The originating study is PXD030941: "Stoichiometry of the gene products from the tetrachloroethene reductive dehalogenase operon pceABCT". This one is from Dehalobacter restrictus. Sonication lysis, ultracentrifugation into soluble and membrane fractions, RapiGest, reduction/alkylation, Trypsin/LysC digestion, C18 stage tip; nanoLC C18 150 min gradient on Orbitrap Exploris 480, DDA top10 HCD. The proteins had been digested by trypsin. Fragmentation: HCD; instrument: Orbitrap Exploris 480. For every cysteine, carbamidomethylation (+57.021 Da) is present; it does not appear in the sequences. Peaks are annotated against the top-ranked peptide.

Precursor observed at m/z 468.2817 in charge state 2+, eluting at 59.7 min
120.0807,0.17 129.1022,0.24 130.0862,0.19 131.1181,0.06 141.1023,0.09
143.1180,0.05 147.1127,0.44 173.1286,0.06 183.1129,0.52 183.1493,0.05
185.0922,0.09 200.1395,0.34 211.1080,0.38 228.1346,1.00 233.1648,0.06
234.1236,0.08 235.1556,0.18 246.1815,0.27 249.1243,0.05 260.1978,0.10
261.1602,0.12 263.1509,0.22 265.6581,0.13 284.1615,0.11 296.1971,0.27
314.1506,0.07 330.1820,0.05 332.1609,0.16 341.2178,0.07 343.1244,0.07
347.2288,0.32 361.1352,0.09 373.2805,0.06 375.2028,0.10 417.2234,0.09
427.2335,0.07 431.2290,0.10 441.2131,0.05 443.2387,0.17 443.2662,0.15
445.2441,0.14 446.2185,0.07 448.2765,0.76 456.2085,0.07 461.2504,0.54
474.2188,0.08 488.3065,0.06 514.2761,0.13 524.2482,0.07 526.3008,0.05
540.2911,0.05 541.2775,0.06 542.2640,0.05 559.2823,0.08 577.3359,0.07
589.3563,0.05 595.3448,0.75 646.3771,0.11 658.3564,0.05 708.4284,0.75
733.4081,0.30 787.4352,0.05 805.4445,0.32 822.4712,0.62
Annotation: 120.0807 is Imm-F | 129.1022 is y1-H2O | 130.0862 is y1-NH3 | 147.1127 is y1 | 200.1395 is a2 | 211.1080 is b2-NH3 | 228.1346 is b2 | 233.1648 is int. LF-CO | 246.1815 is y2 | 249.1243 is int. FT | 261.1602 is int. LF | 341.2178 is b3 | 347.2288 is y3 | 375.2028 is int. NLF | 448.2765 is y4 | 577.3359 is y5-H2O | 595.3448 is y5 | 708.4284 is y6 | 805.4445 is y7-NH3 | 822.4712 is y7
Best candidate: LNLFTTVK
Confidence: firm
Other contenders: -
Matched intensity: 58%; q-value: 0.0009; Observed mass: 934.549 Da